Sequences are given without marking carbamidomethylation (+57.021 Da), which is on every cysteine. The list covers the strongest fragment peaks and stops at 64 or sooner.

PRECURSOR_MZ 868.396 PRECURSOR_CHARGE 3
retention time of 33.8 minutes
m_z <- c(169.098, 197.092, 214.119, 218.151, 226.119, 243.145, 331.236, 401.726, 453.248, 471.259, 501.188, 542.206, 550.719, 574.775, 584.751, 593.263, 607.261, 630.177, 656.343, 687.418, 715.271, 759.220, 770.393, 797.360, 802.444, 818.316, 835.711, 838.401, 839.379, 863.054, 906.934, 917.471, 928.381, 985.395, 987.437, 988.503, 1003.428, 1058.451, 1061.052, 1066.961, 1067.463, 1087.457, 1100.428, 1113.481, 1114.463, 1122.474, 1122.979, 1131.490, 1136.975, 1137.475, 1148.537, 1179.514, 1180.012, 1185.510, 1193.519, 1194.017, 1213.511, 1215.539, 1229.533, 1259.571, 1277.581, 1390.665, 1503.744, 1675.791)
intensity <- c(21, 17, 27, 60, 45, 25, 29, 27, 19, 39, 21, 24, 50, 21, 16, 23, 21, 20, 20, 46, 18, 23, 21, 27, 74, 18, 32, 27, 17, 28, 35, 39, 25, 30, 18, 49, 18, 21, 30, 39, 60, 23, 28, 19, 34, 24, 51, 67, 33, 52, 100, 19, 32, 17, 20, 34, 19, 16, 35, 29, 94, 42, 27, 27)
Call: VNKECCHGDLLECADDRAELAK, probability 0.99
Mods: only the fixed ones | Calculated mass: 2602.1574 Da | Explained intensity: 73% | Cleavages seen: 16 of 21 | Protein match: Albumin (Alb, P07724) | Protein positions: 265-286 | Organism: Mus musculus | Measured neutral mass: 2602.166 Da | Order not shown by the fragments: V1-N2, R17-E19, A21-K22
Labelled peaks: 197.092 b2-NH3; 214.119 b2; 218.151 y2; 243.145 internal NK; 331.236 y3; 401.726 y7 2+; 453.248 b4-H2O; 471.259 b4; 542.206 b9-NH3 2+; 550.719 b9 2+; 574.775 y10 2+; 607.261 b10 2+; 687.418 y6; 797.360 y20 3+; 802.444 y7; 838.401 y15 2+; 906.934 y16 2+; 917.471 y8; 928.381 b7; 985.395 b8; 988.503 y9; 1058.451 y18-NH3 2+; 1066.961 y18 2+; 1067.463 y18 2+ isotope; 1100.428 b9; 1122.474 y19-H2O 2+; 1122.979 y19-NH3 2+; 1131.490 y19 2+; 1136.975 b19 2+; 1137.475 b19 2+ isotope; 1148.537 y10; 1185.510 a10; 1193.519 b20 2+; 1194.017 b20 2+ isotope; 1213.511 b10; 1259.571 y11-H2O; 1277.581 y11; 1390.665 y12; 1503.744 y13; 1675.791 y15

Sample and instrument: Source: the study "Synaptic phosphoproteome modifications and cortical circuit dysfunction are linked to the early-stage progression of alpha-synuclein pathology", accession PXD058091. In terms of species, the sample is from Mus musculus. Conditions of this sample: strain: C57; material: sensorimotor cortex homogenate; treatment: alpha-synuclein preformed fibrils; time: 3 months post-injection; extract: phosphopeptide enrichment (PolyMAC). Peptides were produced with trypsin as the protease. Data were collected with HCD fragmentation on Orbitrap Fusion Lumos.